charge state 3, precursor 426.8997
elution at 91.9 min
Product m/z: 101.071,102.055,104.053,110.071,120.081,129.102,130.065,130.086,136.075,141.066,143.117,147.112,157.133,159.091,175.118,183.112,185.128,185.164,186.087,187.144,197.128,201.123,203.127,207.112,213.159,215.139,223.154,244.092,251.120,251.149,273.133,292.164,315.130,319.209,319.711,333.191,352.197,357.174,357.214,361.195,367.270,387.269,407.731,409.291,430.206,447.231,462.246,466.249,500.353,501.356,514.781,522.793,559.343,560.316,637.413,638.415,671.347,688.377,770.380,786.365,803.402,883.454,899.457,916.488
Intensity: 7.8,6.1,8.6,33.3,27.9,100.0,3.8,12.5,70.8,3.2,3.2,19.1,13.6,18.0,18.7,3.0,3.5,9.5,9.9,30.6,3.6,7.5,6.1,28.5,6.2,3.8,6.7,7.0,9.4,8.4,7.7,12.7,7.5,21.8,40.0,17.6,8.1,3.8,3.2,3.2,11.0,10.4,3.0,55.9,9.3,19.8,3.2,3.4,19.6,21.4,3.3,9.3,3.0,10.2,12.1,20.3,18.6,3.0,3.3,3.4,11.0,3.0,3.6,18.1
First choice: AYKIDQLNWK
ID confidence: high, 99%
Runners-up: none close
Modified residues: none
Elemental formula: C60H91N15O16
Calculated monoisotopic mass: 1277.6768 Da
Precursor mass error: +0.4 ppm
Cleavages seen: 8 of 9
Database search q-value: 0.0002
Protein: External NADH-ubiquinone oxidoreductase 1, mitochondrial (NDE1, P40215)
Protein positions: 453-462
Species: Saccharomyces cerevisiae
Observed mass: 1277.677 Da
Order taken from the database: A1-Y2
Peaks accounted for: Imm-Q (101.071) | y1-H2O (129.102) | y1-NH3 (130.086) | Imm-Y (136.075) | y1 (147.112) | Imm-W (159.091) | a2 (207.112) | y2 (333.191) | internal IDQ (357.174) | internal KID (357.214) | b7-H2O++ (407.731) | y3-NH3 (430.206) | y3 (447.231) | y8++ (522.793) | y4 (560.316) | y5-NH3 (671.347) | y5 (688.377) | y6 (803.402) | y7-NH3 (899.457) | y7 (916.488)

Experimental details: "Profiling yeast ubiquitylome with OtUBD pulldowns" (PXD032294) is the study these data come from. Source species: Saccharomyces cerevisiae. Conditions of this sample: material: whole cell lysate, affinity pulldown eluate; medium: YPD; time: mid-exponential phase. Proteins were cut into peptides with trypsin. Analysis was carried out on Q Exactive.